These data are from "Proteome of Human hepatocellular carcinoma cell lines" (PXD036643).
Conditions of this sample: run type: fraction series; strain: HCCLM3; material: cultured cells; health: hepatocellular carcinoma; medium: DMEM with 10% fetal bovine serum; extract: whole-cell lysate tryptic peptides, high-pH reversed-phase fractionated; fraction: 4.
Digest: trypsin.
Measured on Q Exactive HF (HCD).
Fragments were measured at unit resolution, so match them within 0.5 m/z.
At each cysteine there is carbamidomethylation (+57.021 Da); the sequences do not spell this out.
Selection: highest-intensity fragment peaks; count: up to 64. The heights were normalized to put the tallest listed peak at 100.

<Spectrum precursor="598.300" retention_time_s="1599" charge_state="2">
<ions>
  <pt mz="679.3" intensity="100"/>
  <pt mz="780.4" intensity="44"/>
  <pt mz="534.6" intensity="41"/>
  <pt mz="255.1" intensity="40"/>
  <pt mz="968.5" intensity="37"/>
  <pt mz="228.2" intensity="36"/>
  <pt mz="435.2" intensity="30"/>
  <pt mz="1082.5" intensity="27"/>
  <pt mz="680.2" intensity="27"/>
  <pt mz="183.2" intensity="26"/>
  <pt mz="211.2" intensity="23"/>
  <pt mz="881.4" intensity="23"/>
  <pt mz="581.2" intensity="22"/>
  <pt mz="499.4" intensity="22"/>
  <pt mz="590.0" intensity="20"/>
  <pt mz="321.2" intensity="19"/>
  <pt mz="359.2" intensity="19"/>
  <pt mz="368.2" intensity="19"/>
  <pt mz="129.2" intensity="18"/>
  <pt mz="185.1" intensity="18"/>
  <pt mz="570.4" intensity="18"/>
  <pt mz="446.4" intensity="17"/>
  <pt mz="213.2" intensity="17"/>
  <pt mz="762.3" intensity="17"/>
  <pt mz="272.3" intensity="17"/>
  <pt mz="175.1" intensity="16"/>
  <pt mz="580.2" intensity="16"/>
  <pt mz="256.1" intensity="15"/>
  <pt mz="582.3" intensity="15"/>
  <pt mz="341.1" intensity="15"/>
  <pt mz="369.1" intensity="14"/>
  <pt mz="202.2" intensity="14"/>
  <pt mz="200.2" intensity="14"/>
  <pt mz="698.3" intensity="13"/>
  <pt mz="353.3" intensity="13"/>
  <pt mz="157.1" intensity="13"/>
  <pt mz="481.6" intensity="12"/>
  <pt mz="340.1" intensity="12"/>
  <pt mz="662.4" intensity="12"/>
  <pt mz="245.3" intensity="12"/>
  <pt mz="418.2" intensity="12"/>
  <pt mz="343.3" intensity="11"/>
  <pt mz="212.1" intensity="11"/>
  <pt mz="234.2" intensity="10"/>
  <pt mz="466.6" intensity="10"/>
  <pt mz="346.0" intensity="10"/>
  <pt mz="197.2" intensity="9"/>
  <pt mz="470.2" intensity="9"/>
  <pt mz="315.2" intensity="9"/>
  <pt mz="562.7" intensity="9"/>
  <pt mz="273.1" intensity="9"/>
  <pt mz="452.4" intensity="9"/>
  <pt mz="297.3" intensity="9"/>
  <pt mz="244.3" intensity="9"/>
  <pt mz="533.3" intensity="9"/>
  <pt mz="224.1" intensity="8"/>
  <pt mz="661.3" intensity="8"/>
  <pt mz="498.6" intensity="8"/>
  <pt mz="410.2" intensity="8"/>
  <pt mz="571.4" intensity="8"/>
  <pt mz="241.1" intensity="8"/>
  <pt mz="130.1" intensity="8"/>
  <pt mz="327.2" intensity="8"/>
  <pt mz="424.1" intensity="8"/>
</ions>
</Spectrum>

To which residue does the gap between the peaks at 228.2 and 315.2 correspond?
The spacing comes out at 87.0. That corresponds to serine (S), residue mass 87.0.

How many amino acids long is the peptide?
The peptide has 11 residues.

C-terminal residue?
Residue: lysine (K).

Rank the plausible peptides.
INSTTPFNSSK
P(correct): 0.99
Lower-ranked matches: none found

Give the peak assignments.
a2 200.2
b2-NH3 211.2
b2 228.2
y2 234.2
b3 315.2
y3 321.2
y6^2+ 340.1
y4-NH3 418.2
y4 435.2
y5 582.3
y6-H2O 661.3
y6 679.3
y6 isotope 680.2
y7-H2O 762.3
y7 780.4
y8 881.4
y9 968.5
y10 1082.5

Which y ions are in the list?
y2, y3, y4, y5, y6, y7, y8, y9 and y10.

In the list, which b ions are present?
b2 and b3.

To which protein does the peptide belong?
Protein ELYS (AHCTF1, Q8WYP5), residues 1072 to 1082.

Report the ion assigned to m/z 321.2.
You are looking at y3 at m/z 321.2, which corresponds to the last 3 residues (SSK), charge 1+.